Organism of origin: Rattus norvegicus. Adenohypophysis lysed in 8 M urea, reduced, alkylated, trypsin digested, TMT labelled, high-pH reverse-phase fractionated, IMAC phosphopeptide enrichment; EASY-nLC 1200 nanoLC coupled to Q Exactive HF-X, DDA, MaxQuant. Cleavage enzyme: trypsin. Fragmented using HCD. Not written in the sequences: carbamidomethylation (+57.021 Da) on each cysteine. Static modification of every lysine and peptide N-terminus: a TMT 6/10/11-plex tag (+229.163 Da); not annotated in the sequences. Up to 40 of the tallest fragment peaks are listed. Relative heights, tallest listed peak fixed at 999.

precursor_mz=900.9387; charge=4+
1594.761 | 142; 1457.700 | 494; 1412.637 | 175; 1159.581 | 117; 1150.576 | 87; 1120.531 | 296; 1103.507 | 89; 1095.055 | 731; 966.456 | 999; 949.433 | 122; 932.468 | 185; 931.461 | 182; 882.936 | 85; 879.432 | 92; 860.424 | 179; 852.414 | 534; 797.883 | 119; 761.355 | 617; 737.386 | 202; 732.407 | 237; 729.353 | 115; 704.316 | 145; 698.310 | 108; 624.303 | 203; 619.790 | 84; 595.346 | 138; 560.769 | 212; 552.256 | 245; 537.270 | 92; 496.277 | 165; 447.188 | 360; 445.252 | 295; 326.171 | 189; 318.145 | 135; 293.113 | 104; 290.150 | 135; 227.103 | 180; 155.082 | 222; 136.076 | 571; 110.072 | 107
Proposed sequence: CFSIDNPGYEPEVVAVHPGGDTVAVGGSDGNVR
ID confidence: high, 99%
PTMs: only the fixed ones; Chemical formula: C152[13C]4H239N42[15N]O53S; Calculated mass: 3599.7154 Da; Error: +2.9 ppm; Matched intensity: 87%; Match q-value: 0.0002; Protein: WD repeat-containing protein 1 (Wdr1, Q5RKI0); Species: Rattus norvegicus; Precursor neutral mass: 3599.726 Da
Fragment annotation: {"445.252": "y4", "761.355": "y8", "860.424": "y9", "931.461": "y10", "1457.700": "y16", "729.353": "y16^2", "1594.761": "y17", "797.883": "y17^2", "882.936": "y19^2", "932.468": "y20^2", "1095.055": "y23^2", "1159.581": "y24^2", "537.270": "b2", "624.303": "b3", "737.386": "b4", "852.414": "b5", "966.456": "b6", "1120.531": "b8", "1412.637": "b10", "1150.576": "y24-H2O^2", "949.433": "b6-NH3", "1103.507": "b8-NH3", "155.082": "int(PG)", "227.103": "int(EP)", "293.113": "int(YE)", "318.145": "int(PGY)", "326.171": "int(PEV)", "447.188": "int(PGYE)", "496.277": "int(PEVVA)", "595.346": "int(PEVVAV)", "110.072": "imm(H)", "136.076": "imm(Y)"}